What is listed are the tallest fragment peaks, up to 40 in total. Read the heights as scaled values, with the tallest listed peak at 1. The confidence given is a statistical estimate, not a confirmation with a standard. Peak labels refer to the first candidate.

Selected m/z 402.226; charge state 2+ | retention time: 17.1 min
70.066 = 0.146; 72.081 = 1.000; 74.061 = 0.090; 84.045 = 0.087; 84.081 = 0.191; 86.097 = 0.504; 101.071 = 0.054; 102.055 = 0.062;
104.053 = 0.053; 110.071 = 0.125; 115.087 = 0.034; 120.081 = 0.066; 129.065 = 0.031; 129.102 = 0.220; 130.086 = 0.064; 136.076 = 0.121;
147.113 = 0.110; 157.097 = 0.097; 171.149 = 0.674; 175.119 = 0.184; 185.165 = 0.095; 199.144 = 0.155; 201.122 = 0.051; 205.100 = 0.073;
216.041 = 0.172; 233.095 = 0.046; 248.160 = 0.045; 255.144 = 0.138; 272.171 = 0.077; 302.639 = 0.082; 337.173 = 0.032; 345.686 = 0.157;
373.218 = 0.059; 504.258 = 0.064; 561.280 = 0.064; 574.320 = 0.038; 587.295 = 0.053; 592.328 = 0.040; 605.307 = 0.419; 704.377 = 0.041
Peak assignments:
m/z 72.08: imm. V
m/z 171.15: a(2)
m/z 605.31: y(5)
m/z 175.12: y(1)
m/z 199.14: b(2)
m/z 70.07: imm. P
m/z 255.14: y(2)-17
m/z 74.06: imm. T
m/z 272.17: y(2)
m/z 205.10: int(TM-28)
m/z 504.26: y(4)
m/z 373.22: y(3)
m/z 587.30: y(5)-18
m/z 104.05: imm. M
m/z 201.12: int(VT)
m/z 233.10: int(TM)
m/z 704.38: y(6)
Matches:
  VVTMTPR | confident, 99%
Chemical formula: C34H62N10O10S | Calculated monoisotopic mass: 802.4371 Da | Intensity explained: 57% | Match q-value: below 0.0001 | Species: Echinococcus multilocularis | Neutral mass: 802.437 Da

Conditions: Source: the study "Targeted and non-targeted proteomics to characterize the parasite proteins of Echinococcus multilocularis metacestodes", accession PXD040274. Species sampled: Echinococcus multilocularis. Recorded for this sample: material: metacestode vesicle tissue; method: nanoLC C18, Q Exactive, data-dependent label-free. Enzymatic digestion was performed using trypsin. MS/MS fragmentation: HCD.